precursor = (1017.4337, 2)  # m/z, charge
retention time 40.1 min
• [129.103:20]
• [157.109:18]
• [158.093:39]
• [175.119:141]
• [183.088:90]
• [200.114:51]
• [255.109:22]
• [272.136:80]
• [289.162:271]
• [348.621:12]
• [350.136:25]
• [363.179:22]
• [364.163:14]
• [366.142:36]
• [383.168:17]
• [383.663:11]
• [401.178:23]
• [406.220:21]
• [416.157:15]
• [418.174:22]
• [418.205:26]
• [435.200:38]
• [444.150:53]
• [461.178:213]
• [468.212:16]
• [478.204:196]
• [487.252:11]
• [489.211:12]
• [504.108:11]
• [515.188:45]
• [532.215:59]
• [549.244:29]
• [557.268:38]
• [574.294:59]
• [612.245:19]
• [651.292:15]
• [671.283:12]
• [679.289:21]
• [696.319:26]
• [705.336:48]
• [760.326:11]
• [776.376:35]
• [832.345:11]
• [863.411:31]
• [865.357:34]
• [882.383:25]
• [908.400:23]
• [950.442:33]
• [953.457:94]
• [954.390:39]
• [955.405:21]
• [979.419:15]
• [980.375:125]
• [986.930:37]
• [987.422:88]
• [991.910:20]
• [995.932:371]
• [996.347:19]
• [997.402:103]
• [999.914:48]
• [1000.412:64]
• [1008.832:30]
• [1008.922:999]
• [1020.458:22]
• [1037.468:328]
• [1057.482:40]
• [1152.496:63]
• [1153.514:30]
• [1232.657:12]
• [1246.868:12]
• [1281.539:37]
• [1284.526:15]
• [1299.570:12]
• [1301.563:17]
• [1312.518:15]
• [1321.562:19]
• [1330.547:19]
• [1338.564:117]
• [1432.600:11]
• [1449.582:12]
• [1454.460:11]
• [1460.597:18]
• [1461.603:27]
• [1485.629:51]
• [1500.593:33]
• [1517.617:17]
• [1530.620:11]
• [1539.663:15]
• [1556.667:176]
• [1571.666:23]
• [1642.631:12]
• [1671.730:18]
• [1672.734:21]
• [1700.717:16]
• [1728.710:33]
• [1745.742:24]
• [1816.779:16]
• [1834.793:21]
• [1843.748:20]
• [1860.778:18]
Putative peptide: [Carbamyl]-RYDAFGEDSSSAMGVENR 0.99
Calculated mass: 2032.8545 Da | Share of listed intensity explained: 65% | Bonds covered: 17 of 17 | Protein's organism: Homo sapiens | Stretches of unproven order: none
Peak assignments: 175.119 (y1), 289.162 (y2), 418.205 (y3), 574.294 (y5), 705.336 (y6), 776.376 (y7), 863.411 (y8), 950.442 (y9), 1037.468 (y10), 1152.496 (y11), 1281.539 (y12), 1338.564 (y13), 1485.629 (y14), 1556.667 (y15), 200.114 (b1), 363.179 (b2), 478.204 (b3), 549.244 (b4), 696.319 (b5), 882.383 (b7), 997.402 (b8), 1517.617 (b14), 157.109 (y1-18), 158.093 (y1-17), 272.136 (y2-17), 401.178 (y3-17), 557.268 (y5-17), 461.178 (b3-17), 532.215 (b4-17), 679.289 (b5-17), 865.357 (b7-17), 980.375 (b8-17), 1312.518 (b12-17), 1008.922 (p-17(2+)), 350.136 (int YDA)

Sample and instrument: The biological material was derived from Homo sapiens. Experimental condition: clinical group: histologically normal; time: adult; material: monocytes; extract: basic reversed-phase peptide fractionation; method: basic reversed-phase fractionation, LTQ Orbitrap Elite; fraction: 26. The data were collected using HCD fragmentation.